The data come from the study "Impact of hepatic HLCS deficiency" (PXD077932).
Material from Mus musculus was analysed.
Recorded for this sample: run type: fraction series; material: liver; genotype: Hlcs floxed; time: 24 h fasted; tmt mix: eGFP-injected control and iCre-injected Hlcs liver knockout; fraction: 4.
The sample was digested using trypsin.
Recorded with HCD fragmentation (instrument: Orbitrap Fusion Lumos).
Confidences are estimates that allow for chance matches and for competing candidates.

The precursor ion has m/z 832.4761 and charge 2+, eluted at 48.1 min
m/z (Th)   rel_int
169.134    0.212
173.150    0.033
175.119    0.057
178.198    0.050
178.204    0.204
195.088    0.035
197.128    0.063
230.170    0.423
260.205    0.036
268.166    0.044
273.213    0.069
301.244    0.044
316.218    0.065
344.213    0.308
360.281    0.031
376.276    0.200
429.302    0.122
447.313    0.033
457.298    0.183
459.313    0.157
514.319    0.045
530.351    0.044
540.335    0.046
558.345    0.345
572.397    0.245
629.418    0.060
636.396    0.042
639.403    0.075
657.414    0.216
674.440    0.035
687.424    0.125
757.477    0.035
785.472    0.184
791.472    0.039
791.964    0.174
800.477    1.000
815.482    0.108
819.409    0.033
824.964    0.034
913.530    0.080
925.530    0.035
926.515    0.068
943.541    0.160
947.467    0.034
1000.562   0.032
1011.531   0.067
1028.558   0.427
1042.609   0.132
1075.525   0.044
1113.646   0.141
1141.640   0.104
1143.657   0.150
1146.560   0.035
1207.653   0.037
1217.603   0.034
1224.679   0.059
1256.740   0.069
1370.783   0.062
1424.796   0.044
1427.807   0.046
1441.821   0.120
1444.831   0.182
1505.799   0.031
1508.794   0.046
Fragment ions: y1 376.276 | y3 636.396 | y8 1207.653 | b1 344.213 | b2 457.298 | b3 558.345 | b4 657.414 | b5 785.472 | b6 913.530 | b7 1028.558 | b8 1141.640 | y2-64 459.313 | y3-64 572.397 | y4-64 687.424 | y5-64 815.482 | y6-64 943.541 | y7-64 1042.609 | y8-64 1143.657 | y9-64 1256.740 | b3-18 540.335 | b4-18 639.403 | b7-17 1011.531 | b9-64 1224.679 | a1 316.218 | a2 429.302 | a3 530.351 | a4 629.418 | a5 757.477 | a7 1000.562 | a8 1113.646 | p-64^2 800.477 | tag ion 230.170
Top candidate: (+229.16)-NLTVQQDIM(+15.99)K(+229.16) (prob. 99%)
PTMs: a TMT 6/10/11-plex tag on the N-terminus, oxidation on M9 and a TMT 6/10/11-plex tag on K10; Calculated monoisotopic mass: 1662.9380 Da; Matched intensity: 73%; Bond coverage: 9 of 9; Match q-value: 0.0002; Protein: Hydroxyacylglutathione hydrolase, mitochondrial (Hagh, Q99KB8); Position in protein: 42-51; Species: Mus musculus